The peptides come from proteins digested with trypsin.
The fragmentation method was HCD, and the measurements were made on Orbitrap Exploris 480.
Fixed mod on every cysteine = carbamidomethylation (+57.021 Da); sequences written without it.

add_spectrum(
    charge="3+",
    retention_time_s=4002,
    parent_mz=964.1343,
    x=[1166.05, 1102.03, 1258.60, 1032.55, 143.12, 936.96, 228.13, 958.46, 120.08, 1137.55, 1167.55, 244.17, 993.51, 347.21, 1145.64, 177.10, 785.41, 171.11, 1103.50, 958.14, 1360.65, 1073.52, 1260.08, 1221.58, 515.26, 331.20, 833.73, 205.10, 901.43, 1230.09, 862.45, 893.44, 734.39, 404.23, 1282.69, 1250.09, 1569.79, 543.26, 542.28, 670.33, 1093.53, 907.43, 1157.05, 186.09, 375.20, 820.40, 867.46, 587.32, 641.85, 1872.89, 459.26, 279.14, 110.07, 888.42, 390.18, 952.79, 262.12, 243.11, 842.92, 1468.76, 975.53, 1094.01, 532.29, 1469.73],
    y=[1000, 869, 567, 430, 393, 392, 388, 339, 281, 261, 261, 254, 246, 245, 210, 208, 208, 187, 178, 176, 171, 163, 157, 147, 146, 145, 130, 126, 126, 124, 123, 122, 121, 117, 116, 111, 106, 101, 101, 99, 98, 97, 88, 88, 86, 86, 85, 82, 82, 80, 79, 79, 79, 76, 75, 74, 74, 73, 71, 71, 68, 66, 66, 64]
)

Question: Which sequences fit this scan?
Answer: GIGFGQGAGCLSTDTGEHLGLQFQQSPK
P(correct): 99%

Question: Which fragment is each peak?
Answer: 244.17 y2 +PK, 331.20 y3 +S, 459.26 y4 +Q, 587.32 y5 +Q, 734.39 y6 +F, 862.45 y7 +Q, 975.53 y8 +L, 1032.55 y9 +G, 1145.64 y10 +L, 1282.69 y11 +H, 641.85 y11++, 1468.76 y13 +GE, 1569.79 y14 +T, 785.41 y14++, 842.92 y15++ +D, 893.44 y16++ +T, 936.96 y17++ +S, 993.51 y18++ +L, 1073.52 y19++ +C, 1102.03 y20++ +G, 1137.55 y21++ +A, 1166.05 y22++ +G, 1230.09 y23++ +Q, 1258.60 y24++ +G, 888.42 y25+++ +F, 1360.65 y26++ +G, 907.43 y26+++, 171.11 b2 +GI, 228.13 b3 +G, 375.20 b4 +F, 1093.53 y20-NH3++, 1157.05 y22-H2O++, 1221.58 y23-NH3++, 1250.09 y24-NH3++, 542.28 b6-H2O, 543.26 b6-NH3, 670.33 b8-H2O, 143.12 a2, 347.21 a4, 958.14 p-H2O+++, 958.46 p-NH3+++, 177.10 GF-CO internal, 186.09 GQ internal, 205.10 GF internal, 243.11 GQG internal, 262.12 GFG internal, 390.18 GFGQ internal, 110.07 imm(H), 120.08 imm(F)